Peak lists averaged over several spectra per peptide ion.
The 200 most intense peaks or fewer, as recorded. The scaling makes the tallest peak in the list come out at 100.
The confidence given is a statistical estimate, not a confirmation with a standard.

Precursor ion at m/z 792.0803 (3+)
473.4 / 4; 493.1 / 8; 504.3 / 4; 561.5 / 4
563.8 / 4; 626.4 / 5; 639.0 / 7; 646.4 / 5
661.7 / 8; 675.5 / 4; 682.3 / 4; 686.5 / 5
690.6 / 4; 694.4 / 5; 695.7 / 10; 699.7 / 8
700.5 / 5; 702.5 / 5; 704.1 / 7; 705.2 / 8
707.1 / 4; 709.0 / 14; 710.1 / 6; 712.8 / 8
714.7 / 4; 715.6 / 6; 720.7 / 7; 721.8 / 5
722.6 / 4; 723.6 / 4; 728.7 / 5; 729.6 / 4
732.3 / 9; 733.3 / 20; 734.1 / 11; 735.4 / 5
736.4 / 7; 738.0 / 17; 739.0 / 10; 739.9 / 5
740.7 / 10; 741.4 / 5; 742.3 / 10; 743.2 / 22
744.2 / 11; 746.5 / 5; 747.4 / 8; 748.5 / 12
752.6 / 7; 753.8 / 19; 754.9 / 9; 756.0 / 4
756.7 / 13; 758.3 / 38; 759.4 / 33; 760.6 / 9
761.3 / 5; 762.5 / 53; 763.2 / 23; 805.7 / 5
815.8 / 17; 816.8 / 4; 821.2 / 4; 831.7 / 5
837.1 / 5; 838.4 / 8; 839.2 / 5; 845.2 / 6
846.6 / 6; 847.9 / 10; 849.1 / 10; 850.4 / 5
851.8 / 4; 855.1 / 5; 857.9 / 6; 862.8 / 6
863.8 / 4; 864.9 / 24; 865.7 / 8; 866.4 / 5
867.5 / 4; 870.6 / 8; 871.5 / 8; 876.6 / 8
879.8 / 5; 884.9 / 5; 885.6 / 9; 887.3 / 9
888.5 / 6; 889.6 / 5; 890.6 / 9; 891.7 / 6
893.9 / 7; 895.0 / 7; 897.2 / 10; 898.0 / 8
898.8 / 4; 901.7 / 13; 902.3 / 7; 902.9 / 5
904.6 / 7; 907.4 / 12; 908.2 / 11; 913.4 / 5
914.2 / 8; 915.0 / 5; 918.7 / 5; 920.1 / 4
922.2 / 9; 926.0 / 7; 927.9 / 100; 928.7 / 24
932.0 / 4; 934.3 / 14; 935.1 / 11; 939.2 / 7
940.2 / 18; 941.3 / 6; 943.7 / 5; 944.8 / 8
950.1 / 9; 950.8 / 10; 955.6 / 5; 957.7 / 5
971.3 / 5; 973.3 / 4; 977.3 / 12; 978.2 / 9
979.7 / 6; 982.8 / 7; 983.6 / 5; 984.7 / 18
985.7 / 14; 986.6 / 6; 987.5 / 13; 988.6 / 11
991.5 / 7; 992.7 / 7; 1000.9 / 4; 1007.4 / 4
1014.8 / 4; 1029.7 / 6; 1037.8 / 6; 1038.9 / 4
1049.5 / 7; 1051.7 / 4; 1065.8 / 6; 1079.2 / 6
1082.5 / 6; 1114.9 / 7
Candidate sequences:
1. YNDKPFFIVEHPQIMSPLAK (98%)
Explained intensity: 12%
Bonds covered: 3 of 19
Order taken from the database: Y1-K4, P5-H11, P12-I14, M15-K20
Peaks accounted for:
646.4,y6
695.7,b11++
747.4,b6-H2O
864.9,b14++
927.9,y16++
984.7,y9

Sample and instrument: Sample origin: Plasmodium falciparum. Peptides were fragmented with CID. Fragment masses are of low resolution, good to about 0.5 m/z.